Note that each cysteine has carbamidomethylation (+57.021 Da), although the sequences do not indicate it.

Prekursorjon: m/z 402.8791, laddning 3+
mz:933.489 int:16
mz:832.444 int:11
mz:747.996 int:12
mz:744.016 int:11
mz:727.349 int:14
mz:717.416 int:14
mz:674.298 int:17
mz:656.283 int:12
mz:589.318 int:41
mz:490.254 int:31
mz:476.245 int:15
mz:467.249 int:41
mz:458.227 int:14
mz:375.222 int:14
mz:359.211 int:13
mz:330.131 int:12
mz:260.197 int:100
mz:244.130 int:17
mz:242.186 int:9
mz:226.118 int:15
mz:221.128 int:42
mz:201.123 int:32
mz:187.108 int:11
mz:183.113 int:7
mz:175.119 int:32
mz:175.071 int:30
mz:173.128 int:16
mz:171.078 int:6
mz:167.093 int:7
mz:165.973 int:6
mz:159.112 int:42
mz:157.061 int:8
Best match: SSVTDKVDDLK
Confidence in the match: 99%
Runners-up: none found
Mass error: +1.3 ppm
Share of listed intensity explained: 72%
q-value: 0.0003
Observed mass: 1205.615 Da
Residues the ladder does not order: L10-K11
Explained peaks:
157.061 b2-H2O
159.112 int(SV-CO)
173.128 int(VT-CO)
175.071 b2
183.113 int(VT-H2O)
187.108 int(SV)
201.123 int(VT)
242.186 y2-H2O
244.130 int(DK)
260.197 y2
330.131 int(VDD)
359.211 y6²⁺
375.222 y3
458.227 int(DKVD)
467.249 y8²⁺
490.254 y4
589.318 y5
717.416 y6
832.444 y7
933.489 y8

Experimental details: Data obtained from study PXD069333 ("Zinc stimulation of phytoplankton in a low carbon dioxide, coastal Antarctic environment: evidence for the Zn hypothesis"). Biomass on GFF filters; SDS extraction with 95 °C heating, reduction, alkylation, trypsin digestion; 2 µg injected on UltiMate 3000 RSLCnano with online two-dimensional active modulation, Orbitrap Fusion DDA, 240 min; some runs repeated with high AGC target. Sample conditions: organism: marine phytoplankton community (marine metagenome); material: seawater particulate biomass on GFF filter; setting: coastal Antarctic surface ocean, shipboard incubation; treatment: unamended control. The digestion used trypsin. The mass spectrometer used for acquisition was Orbitrap Fusion.